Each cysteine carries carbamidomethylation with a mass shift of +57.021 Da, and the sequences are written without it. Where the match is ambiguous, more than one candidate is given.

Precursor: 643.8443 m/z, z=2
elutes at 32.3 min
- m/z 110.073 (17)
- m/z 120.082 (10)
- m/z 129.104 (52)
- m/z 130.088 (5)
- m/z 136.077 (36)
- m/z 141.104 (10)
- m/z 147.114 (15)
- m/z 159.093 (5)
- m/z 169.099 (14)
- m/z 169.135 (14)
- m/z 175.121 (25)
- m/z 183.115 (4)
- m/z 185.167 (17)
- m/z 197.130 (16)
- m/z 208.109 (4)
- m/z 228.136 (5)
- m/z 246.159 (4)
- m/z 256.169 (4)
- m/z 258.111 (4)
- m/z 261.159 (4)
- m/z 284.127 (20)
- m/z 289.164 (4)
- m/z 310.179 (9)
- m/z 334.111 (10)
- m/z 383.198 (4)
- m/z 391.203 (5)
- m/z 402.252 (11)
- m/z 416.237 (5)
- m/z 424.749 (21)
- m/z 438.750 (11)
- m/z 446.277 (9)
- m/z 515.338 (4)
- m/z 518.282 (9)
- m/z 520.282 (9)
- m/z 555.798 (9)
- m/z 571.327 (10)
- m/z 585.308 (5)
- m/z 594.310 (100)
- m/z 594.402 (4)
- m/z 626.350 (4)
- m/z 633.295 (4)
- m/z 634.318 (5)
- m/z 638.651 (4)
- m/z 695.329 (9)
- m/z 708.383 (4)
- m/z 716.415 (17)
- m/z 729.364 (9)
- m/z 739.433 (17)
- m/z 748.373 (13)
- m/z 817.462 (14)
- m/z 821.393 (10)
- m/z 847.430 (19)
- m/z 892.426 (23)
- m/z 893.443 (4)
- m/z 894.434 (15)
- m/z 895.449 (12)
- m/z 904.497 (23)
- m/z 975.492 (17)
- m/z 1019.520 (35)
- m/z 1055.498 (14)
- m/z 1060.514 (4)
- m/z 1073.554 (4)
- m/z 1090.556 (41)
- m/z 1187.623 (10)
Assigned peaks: 594.310 -> y11++, 1090.556 -> y10+, 1019.520 -> y9+, 175.121 -> y1+, 904.497 -> y8+, 284.127 -> internal PAN[Deamidated], 716.415 -> y6+, 197.130 -> b2+, 169.135 -> a2+, 817.462 -> y7+, 402.252 -> y3+, 1187.623 -> y11+, 585.308 -> y11-H2O++, 289.164 -> y2+, 515.338 -> y4+, 1073.554 -> y10-NH3+, 383.198 -> b4+
Candidates:
  VPAN[Deamidated]STSNILNR (confident)
PTMs: deamidation on N4; Calculated mass: 1285.6626 Da; Matched intensity: 41%; Source protein: Glycine receptor subunit beta (GLRB, P48167); Location: 51-62; Taxon: Homo sapiens; Precursor neutral mass: 1285.674 Da

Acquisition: Source organism: Homo sapiens. Proteolysis was carried out with trypsin. Peptide fragmentation: HCD.